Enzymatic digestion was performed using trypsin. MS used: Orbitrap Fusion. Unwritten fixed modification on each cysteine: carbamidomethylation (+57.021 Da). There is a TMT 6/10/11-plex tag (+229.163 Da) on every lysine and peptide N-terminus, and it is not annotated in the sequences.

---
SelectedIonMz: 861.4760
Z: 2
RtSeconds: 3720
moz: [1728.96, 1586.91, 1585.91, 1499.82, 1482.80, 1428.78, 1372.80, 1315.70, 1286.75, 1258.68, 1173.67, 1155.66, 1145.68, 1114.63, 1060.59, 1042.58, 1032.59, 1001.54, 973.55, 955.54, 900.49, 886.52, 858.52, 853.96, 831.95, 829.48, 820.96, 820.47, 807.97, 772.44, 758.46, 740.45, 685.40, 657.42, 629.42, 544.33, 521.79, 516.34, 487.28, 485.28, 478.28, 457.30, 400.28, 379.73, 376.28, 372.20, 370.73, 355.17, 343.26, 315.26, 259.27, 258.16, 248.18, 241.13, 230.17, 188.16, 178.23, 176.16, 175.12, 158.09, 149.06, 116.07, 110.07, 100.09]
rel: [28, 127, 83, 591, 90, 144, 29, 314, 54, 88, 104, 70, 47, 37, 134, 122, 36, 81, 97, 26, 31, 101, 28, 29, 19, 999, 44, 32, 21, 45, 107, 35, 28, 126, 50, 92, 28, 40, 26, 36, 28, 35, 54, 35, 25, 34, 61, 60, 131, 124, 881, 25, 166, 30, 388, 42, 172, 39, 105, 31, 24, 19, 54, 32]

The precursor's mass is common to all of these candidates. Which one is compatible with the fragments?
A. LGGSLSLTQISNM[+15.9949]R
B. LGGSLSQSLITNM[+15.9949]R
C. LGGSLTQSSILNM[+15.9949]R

C
Matched b and y ions by option: 7 for A, 7 for B and 12 for C.

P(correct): 99%
Peaks accounted for: 158.09: y1-NH3, 175.12: y1, 230.17: tag ion, 258.16: y2-CH4SO, 315.26: a1, 343.26: b1, 372.20: y3-CH4SO, 400.28: b2, 457.30: b3, 485.28: y4-CH4SO, 516.34: a4, 544.33: b4, 629.42: a5, 657.42: b5, 685.40: y6-CH4SO, 740.45: b6-H2O, 758.46: b6, 772.44: y7-CH4SO, 829.48: prec-CH4SO 2+, 886.52: b7, 900.49: y8-CH4SO, 955.54: b8-H2O, 973.55: b8, 1001.54: y9-CH4SO, 1032.59: a9, 1042.58: b9-H2O, 1060.59: b9, 1114.63: y10-CH4SO, 1145.68: a10, 1155.66: b10-H2O, 1173.67: b10, 1258.68: y12-CH4SO, 1286.75: b11, 1315.70: y13-CH4SO